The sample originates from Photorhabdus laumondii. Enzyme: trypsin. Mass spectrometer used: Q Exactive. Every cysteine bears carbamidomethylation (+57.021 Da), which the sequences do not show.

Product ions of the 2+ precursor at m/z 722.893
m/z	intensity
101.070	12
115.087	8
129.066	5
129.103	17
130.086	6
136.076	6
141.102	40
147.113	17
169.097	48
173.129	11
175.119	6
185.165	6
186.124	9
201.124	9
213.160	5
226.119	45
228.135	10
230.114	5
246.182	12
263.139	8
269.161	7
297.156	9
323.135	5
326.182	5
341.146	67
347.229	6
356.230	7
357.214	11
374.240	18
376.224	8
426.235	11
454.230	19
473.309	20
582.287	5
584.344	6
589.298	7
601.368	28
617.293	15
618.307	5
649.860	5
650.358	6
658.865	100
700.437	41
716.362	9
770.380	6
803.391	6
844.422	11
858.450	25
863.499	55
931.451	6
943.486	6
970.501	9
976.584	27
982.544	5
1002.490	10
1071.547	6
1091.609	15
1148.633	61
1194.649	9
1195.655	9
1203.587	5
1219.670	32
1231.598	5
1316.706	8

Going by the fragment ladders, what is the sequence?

The precursor is at m/z 722.893, its charge is 2+, and its neutral mass is 1443.771 Da.

y series, C-terminal residue first, counted from water plus a proton (19.018):
y1 147.113: +128.095 = K
y2 246.182: +99.069 = V
y3 374.240: +128.058 = Q
y4 473.309: +99.069 = V
y5 601.368: +128.059 = Q
y6 700.437: +99.069 = V
y7 863.499: +163.062 = Y
y8 976.584: +113.085 = L/I
y9 1091.609: +115.025 = D
y10 1148.633: +57.024 = G
y11 1219.670: +71.037 = A
Last y ion to MH+: 225.11 = a gap, perhaps P + Q

Take a proton (1.007) as the start and read the b series from the N-terminus:
b ion 129.066: +128.059 = a gap, perhaps Q, or A + G
b ion 226.119: +97.053 = P
b ion 297.156: +71.037 = A
b ion 582.287: +285.131 = a gap, perhaps E + R, or V + W
b ion 844.422: +262.135 = a gap, perhaps V + Y
b ion 1071.547: +227.125 = a gap, perhaps A + R, or L/I + N, or Q + V
From: last b ion; to: whole peptide (MH+ - H2O); difference: 355.22 = a gap, not read here

Result: {128.059}PAGDLYVQVQVK, incomplete where a mass is shown. I and L are not distinguished.

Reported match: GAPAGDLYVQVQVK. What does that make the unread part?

128.059: GA, 128.059 by calculation
Peptide mass: 1443.772 Da (calculated).

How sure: firm
Peak assignments:
m/z 147.113: y1
m/z 246.182: y2
m/z 374.240: y3
m/z 473.309: y4
m/z 601.368: y5
m/z 700.437: y6
m/z 863.499: y7
m/z 976.584: y8
m/z 1091.609: y9
m/z 1148.633: y10
m/z 1219.670: y11
m/z 658.865: y12++
m/z 129.066: b2
m/z 226.119: b3
m/z 297.156: b4
m/z 582.287: b7
m/z 844.422: b9
m/z 1071.547: b11
m/z 129.103: y1-H2O
m/z 130.086: y1-NH3
m/z 356.230: y3-H2O
m/z 357.214: y3-NH3
m/z 584.344: y5-NH3
m/z 649.860: y12-H2O++
m/z 650.358: y12-NH3++
m/z 101.070: a2
m/z 269.161: a4
m/z 141.102: int AP-CO
m/z 169.097: int AP
m/z 228.135: int VQ
m/z 263.139: int YV
m/z 341.146: int PAGD
m/z 376.224: int LYV
m/z 454.230: int PAGDL
m/z 617.293: int PAGDLY
m/z 136.076: Imm-Y
m/z 618.307: int PAGDLY isotope